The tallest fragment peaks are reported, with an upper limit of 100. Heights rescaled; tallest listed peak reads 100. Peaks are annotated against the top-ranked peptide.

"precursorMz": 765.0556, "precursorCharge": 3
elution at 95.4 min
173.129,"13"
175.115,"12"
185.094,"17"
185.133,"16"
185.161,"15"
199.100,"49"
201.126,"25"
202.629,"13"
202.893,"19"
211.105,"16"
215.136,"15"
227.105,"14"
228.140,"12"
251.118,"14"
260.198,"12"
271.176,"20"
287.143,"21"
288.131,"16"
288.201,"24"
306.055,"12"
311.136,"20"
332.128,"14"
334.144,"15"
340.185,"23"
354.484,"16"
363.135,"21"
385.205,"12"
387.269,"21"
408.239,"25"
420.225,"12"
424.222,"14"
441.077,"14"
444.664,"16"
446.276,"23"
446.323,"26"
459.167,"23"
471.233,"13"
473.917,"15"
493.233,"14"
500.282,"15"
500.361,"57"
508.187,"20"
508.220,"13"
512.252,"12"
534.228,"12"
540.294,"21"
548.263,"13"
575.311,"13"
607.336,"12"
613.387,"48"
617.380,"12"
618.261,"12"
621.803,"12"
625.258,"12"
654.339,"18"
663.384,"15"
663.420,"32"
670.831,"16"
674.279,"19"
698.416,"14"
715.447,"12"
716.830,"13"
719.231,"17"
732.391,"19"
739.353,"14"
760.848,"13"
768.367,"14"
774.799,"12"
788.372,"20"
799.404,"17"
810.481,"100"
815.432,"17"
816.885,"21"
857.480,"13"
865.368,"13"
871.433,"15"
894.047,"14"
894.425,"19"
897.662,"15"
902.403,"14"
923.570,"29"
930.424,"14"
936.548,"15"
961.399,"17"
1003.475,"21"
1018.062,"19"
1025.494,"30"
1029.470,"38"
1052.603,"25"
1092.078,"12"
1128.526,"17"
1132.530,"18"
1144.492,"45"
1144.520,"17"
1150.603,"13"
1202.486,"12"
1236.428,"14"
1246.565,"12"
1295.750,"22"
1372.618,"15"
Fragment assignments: 810.481 y6 | 500.361 y4 | 1029.470 b9 | 663.420 y5 | 923.570 y7 | 1052.603 y8 | 288.201 y2 | 340.185 internal-PEI | 1003.475 b17(2+) | 387.269 y3 | 271.176 y2-NH3 | 1144.520 b10 | 930.424 b8 | 424.222 internal-IFY | 175.115 y1
Interpretation: ALAQMHDYVDPEIFYLVIR (prob. 99%)
Share of listed intensity explained: 24% | Cleavages seen: 11 of 18 | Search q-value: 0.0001 | Neutral mass: 2292.145 Da | Residues the ladder does not order: A1-Y8

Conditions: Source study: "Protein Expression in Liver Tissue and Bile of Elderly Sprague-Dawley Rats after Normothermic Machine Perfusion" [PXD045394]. This sample is of Rattus norvegicus origin. Sample conditions: strain: Sprague-Dawley; material: liver tissue. Digestion enzyme: trypsin. The peptides were measured on impact II.